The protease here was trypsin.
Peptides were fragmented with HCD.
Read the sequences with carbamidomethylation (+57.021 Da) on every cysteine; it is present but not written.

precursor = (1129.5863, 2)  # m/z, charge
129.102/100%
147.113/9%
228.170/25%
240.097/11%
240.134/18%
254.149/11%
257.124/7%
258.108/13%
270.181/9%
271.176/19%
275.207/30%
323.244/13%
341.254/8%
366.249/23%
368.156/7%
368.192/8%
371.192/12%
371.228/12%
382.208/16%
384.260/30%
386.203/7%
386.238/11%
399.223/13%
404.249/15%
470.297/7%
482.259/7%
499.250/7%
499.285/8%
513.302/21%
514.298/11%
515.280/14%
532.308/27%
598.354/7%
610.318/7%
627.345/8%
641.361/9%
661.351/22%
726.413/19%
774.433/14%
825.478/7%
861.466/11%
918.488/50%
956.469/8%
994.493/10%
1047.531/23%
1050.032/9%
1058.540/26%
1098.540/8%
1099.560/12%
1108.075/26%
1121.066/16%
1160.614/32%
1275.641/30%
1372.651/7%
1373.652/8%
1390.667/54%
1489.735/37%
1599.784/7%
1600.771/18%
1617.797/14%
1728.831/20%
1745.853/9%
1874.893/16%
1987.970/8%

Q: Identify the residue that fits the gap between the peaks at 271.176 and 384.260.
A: The separation is 113.084, consistent with leucine or isoleucine (L/I) at residue mass 113.084.

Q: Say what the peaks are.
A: 129.10 [y1-H2O], 147.11 [y1], 240.10 [int. EQ-H2O], 254.15 [b2-NH3], 257.12 [int. QQ], 258.11 [int. EQ], 271.18 [b2], 275.21 [y2], 366.25 [b3-H2O], 368.19 [int. QEK-H2O], 371.19 [int. LEQ], 371.23 [int. KLE], 384.26 [b3], 386.20 [int. QEK], 386.24 [y3-H2O], 404.25 [y3], 499.25 [int. LEQQ], 499.29 [int. KLEQ], 513.30 [b4], 514.30 [y4-H2O], 515.28 [y4-NH3], 532.31 [y4], 641.36 [b5], 661.35 [y5], 774.43 [y6], 861.47 [y7], 918.49 [y8], 994.49 [y17²⁺], 1047.53 [y9], 1050.03 [y18-NH3²⁺], 1058.54 [y18²⁺], 1098.54 [b9], 1121.07 [prec-NH3²⁺], 1160.61 [y10], 1275.64 [y11], 1372.65 [y12-H2O], 1373.65 [y12-NH3], 1390.67 [y12], 1489.74 [y13], 1599.78 [y14-H2O], 1600.77 [y14-NH3], 1617.80 [y14], 1728.83 [y15-NH3], 1745.85 [y15], 1874.89 [y16], 1987.97 [y17]

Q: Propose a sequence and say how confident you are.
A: [Carbamyl]-VKLEQQVDDLEGSLEQEKK
Confidence: very high
Also possible: none